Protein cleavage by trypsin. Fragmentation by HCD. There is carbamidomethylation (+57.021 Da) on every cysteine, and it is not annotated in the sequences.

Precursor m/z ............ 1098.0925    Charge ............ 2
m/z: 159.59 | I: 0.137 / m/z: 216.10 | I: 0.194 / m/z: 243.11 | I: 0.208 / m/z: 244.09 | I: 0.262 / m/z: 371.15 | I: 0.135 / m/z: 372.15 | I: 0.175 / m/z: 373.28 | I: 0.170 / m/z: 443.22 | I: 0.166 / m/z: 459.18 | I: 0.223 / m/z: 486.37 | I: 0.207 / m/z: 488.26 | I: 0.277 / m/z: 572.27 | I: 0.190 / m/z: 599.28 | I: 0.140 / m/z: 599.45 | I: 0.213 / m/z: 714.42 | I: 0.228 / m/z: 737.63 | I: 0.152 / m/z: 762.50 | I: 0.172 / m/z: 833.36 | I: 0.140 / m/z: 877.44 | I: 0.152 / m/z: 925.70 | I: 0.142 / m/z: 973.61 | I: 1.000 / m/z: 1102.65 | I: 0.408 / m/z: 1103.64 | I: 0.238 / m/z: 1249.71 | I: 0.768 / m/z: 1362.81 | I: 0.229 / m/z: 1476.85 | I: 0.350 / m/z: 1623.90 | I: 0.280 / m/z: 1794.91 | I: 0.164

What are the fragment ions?
216.10 [int. SQ], 243.11 [int. QN], 244.09 [int. NE], 372.15 [int. QNE], 373.28 [y3], 443.22 [b4], 459.18 [int. SQNE], 486.37 [y4], 572.27 [b5], 599.45 [y5], 714.42 [int. PNYLIL], 833.36 [b7], 973.61 [y8], 1102.65 [y9], 1249.71 [y10], 1362.81 [y11], 1476.85 [y12], 1623.90 [y13]

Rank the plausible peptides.
ISQNEFNLFEPNYLILLK
Conf.: firm, 99%
Alternative assignments: none close